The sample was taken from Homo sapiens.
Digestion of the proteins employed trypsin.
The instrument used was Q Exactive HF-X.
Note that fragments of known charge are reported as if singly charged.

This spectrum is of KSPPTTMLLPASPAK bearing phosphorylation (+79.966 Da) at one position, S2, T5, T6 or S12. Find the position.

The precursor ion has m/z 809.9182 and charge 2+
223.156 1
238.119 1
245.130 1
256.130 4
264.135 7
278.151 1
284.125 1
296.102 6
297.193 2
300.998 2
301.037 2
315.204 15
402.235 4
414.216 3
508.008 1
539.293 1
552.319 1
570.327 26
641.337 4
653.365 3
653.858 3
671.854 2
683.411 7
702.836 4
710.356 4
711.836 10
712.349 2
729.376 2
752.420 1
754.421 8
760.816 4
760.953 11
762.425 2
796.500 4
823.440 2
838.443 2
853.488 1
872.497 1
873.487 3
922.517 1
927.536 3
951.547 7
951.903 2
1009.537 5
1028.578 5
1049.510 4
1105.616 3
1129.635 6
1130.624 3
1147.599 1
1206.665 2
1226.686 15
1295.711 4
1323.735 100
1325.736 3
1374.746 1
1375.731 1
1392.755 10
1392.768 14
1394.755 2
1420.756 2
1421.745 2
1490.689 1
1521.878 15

Result: site S2, KS[+79.9663]PPTTMLLPASPAK. y11 at 1129.635, y12 at 1226.686 and y13 at 1323.735 can be matched with the modification on S2, but not with it on T5. y11 at 1129.635, y12 at 1226.686 and y13 at 1323.735: consistent with S2, not with T6. Modification at S2 explains y6 at 570.327, y12 at 1226.686 and y13 at 1323.735; modification at S12 does not.

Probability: 99%
Interpreted peaks: 1323.74: y13, 570.33: y6, 315.20: y3, 1226.69: y12, 1392.76: y14-98, 683.41: y7, 1129.64: y11, 296.10: b2, 1028.58: y10, 796.50: y8, 1049.51: b9, 402.24: y4, 256.13: internal PAS, 641.34: internal PPTTML, 653.86: y13-17(2+), 927.54: y9, 653.37: y13-18(2+), 1206.67: b12-98, 297.19: y3-18, 838.44: b8-98, 552.32: y6-18, 238.12: internal PAS-18, 1374.75: b14-98